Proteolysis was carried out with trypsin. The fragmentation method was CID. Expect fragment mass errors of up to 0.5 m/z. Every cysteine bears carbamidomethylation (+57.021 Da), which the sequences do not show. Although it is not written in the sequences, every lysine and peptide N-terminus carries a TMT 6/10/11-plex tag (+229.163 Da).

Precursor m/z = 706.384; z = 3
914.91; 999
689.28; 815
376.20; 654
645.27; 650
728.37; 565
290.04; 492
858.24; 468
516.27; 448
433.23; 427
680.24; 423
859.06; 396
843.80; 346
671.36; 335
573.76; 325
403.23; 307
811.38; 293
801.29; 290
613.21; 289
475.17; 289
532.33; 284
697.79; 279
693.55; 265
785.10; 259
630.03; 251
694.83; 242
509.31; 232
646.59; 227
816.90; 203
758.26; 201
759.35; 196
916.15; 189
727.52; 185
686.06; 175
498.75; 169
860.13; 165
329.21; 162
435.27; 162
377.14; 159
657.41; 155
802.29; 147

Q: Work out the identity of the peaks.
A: b15²⁺ 914.91 | y5 645.27 | y2 290.04 | b14²⁺ 858.24 | y4 516.27 | b11²⁺ 680.24 | b11-H2O²⁺ 671.36 | b9²⁺ 573.76 | y3 403.23 | y14²⁺ 811.38 | b13²⁺ 801.29 | b10²⁺ 630.03 | y6 or y13-H2O²⁺ 758.26 | b1 329.21

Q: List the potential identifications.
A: VPASMTAEELTLEILDR (confidence 99%)

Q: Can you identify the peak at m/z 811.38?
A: Peak m/z 811.38 -> y14²⁺: the last 14 residues (SMTAEELTLEILDR), charge 2+.

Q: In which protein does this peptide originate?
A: Arf-GAP with Rho-GAP domain, ANK repeat and PH domain-containing protein 1 (ARAP1, Q96P48), residues 1193 to 1209.

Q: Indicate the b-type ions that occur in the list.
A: b1, b9, b10, b11, b13, b14 and b15.

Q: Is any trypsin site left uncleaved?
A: Count: 0.